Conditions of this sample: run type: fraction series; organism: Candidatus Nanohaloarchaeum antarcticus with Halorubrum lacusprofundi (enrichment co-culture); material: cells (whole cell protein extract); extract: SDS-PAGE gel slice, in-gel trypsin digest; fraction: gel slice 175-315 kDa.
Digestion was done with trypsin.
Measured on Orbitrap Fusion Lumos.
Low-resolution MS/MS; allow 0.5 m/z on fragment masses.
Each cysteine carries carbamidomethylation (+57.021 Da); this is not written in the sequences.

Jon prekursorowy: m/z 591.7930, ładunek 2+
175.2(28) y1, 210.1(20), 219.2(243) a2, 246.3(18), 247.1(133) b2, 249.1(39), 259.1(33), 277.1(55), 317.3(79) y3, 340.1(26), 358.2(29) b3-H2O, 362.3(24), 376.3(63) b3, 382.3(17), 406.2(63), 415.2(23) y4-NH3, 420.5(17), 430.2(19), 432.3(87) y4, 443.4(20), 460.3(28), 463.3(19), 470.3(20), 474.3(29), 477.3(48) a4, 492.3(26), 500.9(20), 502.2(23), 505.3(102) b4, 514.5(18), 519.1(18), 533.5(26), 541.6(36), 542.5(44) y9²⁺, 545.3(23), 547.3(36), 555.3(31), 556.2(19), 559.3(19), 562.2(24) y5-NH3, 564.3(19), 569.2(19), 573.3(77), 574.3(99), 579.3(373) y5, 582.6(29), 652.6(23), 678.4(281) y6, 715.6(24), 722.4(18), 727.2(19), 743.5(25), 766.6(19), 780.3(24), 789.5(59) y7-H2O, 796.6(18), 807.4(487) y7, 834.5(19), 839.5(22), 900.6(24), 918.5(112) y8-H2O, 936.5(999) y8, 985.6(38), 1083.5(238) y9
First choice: VFEEVFDAAR [firm]
Molecular formula: C54H79N13O17
Theoretical neutral mass: 1181.5717 Da
Mass error: -0.2 ppm
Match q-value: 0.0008
Measured neutral mass: 1181.571 Da